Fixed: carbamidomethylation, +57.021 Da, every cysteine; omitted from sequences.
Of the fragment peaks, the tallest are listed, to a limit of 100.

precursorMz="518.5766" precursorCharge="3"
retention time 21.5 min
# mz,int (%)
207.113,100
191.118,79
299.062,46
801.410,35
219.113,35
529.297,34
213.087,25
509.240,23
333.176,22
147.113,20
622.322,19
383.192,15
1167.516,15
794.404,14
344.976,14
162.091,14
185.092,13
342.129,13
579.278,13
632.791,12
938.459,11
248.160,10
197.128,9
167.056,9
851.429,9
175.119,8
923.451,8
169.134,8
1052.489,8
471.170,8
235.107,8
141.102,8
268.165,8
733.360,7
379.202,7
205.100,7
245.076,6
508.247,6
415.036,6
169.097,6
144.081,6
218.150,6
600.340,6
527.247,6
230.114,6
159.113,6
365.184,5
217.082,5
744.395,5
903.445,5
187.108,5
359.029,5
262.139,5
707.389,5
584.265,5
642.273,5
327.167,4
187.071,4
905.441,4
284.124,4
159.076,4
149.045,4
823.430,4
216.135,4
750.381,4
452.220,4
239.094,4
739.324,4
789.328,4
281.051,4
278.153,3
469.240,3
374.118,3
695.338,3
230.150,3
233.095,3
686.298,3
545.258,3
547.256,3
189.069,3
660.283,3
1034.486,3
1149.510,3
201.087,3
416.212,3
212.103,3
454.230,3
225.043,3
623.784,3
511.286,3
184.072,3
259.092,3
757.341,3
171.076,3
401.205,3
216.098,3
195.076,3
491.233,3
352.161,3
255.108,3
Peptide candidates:
* AFAPDEESKAEMTK: 0.99
Elemental formula: C66H104N16O25S; Calculated monoisotopic mass: 1552.7079 Da; Matched intensity: 30%; Protein: NADPH--cytochrome P450 reductase (cprA, A0A175W4I6); Neutral mass: 1552.708 Da; Cleavage: one end was not made by the enzyme; Order taken from the database: A1-F2, S8-K9
Marked peaks: 191.118 = a2, 219.113 = b2, 147.113 = y1, 1167.516 = y10, 794.404 = y7, 342.129 = PDE internal, 579.278 = y5, 632.791 = y11(2+), 248.160 = y2, 923.451 = y8, 1052.489 = y9, 471.170 = PDEE internal, 379.202 = y3, 508.247 = y4, 584.265 = y10(2+), 905.441 = y8-H2O, 284.124 = APD internal, 374.118 = DEE internal, 230.150 = y2-H2O, 686.298 = PDEESK internal, 1034.486 = y9-H2O, 1149.510 = y10-H2O, 416.212 = ESKA internal, 623.784 = y11-H2O(2+)

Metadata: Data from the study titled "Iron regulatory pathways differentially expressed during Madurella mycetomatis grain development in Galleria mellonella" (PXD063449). The specimen is from Madurella mycetomatis. Recorded for this sample: strain: MM55; material: mycelia; treatment: iron limitation; time: 7 days; medium: iron-deplete yeast nitrogen base with glucose and glutamine, pH 6.5; extract: SDS lysate, FASP tryptic digest. Protease for the digest: trypsin. How were the spectra acquired? On Q Exactive, using HCD.